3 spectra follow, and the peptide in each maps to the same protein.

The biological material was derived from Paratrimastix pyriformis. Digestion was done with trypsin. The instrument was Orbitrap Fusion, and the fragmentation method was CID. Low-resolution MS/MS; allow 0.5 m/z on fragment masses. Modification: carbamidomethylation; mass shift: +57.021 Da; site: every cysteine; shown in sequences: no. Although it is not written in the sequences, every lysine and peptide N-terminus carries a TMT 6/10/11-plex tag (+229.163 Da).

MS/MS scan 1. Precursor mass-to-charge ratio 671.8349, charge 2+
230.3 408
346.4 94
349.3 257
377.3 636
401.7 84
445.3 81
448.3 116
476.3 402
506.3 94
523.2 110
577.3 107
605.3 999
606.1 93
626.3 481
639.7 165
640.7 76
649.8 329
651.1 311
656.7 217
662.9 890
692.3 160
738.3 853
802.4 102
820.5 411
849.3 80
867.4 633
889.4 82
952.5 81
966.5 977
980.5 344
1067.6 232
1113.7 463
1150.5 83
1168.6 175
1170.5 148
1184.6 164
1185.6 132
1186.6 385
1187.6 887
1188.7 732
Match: FVESQCSTR 99%
Labelled peaks: 523.2 -> y4, 738.3 -> y6, 867.4 -> y7, 966.5 -> y8, 377.3 -> b1, 476.3 -> b2, 605.3 -> b3, 692.3 -> b4, 820.5 -> b5, 980.5 -> b6, 1067.6 -> b7, 1168.6 -> b8, 346.4 -> y3-NH3, 506.3 -> y4-NH3, 849.3 -> y7-H2O, 802.4 -> b5-H2O, 1150.5 -> b8-H2O, 349.3 -> a1, 448.3 -> a2, 577.3 -> a3, 952.5 -> a6, 662.9 -> p-H2O++, 606.1 -> b3 13C

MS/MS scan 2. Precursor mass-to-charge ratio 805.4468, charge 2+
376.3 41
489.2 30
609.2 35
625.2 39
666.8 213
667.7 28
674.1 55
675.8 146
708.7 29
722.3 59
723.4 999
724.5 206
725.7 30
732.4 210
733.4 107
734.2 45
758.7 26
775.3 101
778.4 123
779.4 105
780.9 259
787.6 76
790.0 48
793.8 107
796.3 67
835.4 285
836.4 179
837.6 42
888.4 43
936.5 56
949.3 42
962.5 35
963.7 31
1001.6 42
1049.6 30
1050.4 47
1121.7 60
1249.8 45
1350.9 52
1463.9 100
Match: FTMLLTGQQTIQ 99%
Labelled peaks: 489.2 -> y4, 674.1 -> y6, 775.3 -> y7, 888.4 -> y8, 1001.6 -> y9, 609.2 -> b3, 722.3 -> b4, 835.4 -> b5, 936.5 -> b6, 1121.7 -> b8, 1249.8 -> b9, 1350.9 -> b10, 1463.9 -> b11, 836.4 -> b5 13C

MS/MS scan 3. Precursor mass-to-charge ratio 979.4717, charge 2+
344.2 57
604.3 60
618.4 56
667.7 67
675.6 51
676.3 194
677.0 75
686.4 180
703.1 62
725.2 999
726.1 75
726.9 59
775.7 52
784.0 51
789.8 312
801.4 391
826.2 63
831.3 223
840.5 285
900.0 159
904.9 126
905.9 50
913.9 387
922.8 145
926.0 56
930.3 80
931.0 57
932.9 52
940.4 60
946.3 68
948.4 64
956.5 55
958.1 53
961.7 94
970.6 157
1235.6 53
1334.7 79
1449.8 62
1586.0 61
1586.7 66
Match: RQGDDETGFVDETFL 99%
Labelled peaks: 686.4 -> b4, 801.4 -> b5, 930.3 -> b6, 1235.6 -> b9, 618.4 -> b9++, 1334.7 -> b10, 1449.8 -> b11, 725.2 -> b11++, 789.8 -> b12++, 840.5 -> b13++, 913.9 -> b14++, 831.3 -> b13-H2O++, 904.9 -> b14-H2O++, 970.6 -> p-H2O++

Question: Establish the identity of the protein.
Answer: Lysine--tRNA ligase (PAPYR_3512, A0ABQ8UMQ7).

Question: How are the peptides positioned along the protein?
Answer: FVESQCSTR (464-472), RQGDDETGFVDETFL (534-548), FTMLLTGQQTIQ (568-579).

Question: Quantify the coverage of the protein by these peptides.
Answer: The sequence coverage is 36 of 753 residues, equal to 5%.